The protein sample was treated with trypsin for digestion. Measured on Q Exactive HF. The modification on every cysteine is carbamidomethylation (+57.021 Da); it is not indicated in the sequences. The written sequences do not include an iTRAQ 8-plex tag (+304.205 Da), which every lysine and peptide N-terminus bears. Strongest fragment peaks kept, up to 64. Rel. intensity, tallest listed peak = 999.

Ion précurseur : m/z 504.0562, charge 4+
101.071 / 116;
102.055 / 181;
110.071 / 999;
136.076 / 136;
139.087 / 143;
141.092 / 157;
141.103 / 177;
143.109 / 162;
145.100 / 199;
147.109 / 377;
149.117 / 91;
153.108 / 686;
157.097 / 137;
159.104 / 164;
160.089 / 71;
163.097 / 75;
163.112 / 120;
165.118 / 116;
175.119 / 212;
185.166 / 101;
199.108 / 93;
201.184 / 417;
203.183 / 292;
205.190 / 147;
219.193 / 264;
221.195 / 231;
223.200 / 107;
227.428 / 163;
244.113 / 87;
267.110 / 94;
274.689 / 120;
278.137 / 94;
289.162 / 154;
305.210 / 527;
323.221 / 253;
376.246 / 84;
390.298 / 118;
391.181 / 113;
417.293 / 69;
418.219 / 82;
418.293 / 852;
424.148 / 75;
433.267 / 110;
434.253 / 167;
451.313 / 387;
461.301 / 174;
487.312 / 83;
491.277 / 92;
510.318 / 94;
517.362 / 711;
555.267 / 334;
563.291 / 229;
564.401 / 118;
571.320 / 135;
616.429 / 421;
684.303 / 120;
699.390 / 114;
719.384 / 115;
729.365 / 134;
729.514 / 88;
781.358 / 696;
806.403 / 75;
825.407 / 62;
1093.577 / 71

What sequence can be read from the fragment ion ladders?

The precursor is at m/z 504.0562, its charge is 4+, and its neutral mass is 2012.196 Da.

y ions, from the C-terminus, starting at water plus a proton (19.018):
y1 175.119: +156.101 = R
y2 289.162: +114.043 = N
y4 555.267: +266.105 = perhaps E + H (order unknown)
y5 684.303: +129.036 = E
y6 781.358: +97.055 = P
The gap from the last y ion to the whole peptide (MH+) is 1231.84, which corresponds to a gap of unknown composition

b ladder, starting at 1.007 for a proton, read from the N-terminus:
b1 418.293: +417.286 = L/I with the terminal +304.21
b2 517.362: +99.069 = V
b3 616.429: +99.067 = V
b4 729.514: +113.085 = L/I

Between the cleavages of b 729.514 and y 781.358, by the precursor mass: 503.34 = perhaps A + K(+304.21) (order unknown)

Putting the steps together: LVVL[503.34]PE[266.105]NR. This is not a full sequence. Leu and Ile weigh the same, so both are written L.

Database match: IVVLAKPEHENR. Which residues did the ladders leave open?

Gap 503.34 -> AK(itraq8) (503.337)
Gap 266.105 -> HE (266.102)
Total: 2012.199 Da calculated, 2012.196 Da from the precursor.

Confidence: firm, 99%
Peak assignments: 110.071 -> Imm-H | 418.293 -> b1 | 517.362 -> b2 | 781.358 -> y6 | 305.210 -> cleaved tag | 616.429 -> b3 | 555.267 -> y4 | 175.119 -> y1 | 102.055 -> Imm-E | 289.162 -> y2 | 684.303 -> y5 | 390.298 -> a1 | 699.390 -> y9++ | 391.181 -> y6++ | 278.137 -> y4++ | 729.514 -> b4